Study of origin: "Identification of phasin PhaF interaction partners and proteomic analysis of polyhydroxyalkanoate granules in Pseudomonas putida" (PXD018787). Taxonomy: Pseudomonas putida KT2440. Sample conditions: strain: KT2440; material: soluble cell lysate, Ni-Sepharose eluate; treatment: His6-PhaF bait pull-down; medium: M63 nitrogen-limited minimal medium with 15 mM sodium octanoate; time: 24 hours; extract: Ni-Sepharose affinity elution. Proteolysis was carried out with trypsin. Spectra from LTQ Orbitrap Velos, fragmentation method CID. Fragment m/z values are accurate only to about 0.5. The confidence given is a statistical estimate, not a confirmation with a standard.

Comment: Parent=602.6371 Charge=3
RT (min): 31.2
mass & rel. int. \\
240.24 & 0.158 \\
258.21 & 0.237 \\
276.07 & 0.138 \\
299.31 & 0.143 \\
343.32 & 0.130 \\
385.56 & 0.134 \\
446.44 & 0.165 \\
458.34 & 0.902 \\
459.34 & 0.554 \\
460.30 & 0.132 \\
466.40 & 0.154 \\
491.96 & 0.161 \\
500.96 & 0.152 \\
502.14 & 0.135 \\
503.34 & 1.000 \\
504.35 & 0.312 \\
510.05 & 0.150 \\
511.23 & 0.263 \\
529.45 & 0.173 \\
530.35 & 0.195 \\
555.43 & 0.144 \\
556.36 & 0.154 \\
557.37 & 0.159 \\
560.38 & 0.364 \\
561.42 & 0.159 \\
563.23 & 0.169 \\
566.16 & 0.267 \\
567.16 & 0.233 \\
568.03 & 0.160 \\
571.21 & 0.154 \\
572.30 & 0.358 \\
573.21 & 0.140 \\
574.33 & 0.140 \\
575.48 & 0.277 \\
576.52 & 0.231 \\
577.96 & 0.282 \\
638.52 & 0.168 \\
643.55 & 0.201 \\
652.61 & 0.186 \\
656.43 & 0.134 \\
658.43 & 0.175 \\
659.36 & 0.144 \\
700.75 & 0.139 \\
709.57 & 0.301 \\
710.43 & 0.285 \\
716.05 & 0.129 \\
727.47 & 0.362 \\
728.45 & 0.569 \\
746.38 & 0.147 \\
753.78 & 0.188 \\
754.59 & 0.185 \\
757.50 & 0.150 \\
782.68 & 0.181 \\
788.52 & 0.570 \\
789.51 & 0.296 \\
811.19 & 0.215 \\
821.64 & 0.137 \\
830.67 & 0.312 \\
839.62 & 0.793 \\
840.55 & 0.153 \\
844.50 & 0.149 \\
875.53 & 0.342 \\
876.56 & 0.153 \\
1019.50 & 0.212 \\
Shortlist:
- KNTE(+57.02)KEGSSWVGGIEK | very weak
- (+57.02)-KNTEKEGSSWVGGIEK | very weak
- K(+57.02)NTEKEGSSWVGGIEK | very weak
Localization is not certain.
Annotation, taking the likeliest candidate: [(258.21, "y2-H2O"), (276.07, "y2"), (446.44, "y4"), (466.40, "b8²⁺"), (503.34, "y5"), (504.35, "y5 isotope"), (510.05, "b9²⁺"), (530.35, "b4"), (560.38, "y15³⁺"), (652.61, "b11²⁺"), (658.43, "b5"), (709.57, "b13²⁺"), (782.68, "y14²⁺"), (788.52, "y7"), (789.51, "y7 isotope"), (830.67, "b15²⁺"), (839.62, "y15²⁺"), (844.50, "b7"), (875.53, "y8"), (876.56, "y8 isotope"), (1019.50, "y10")]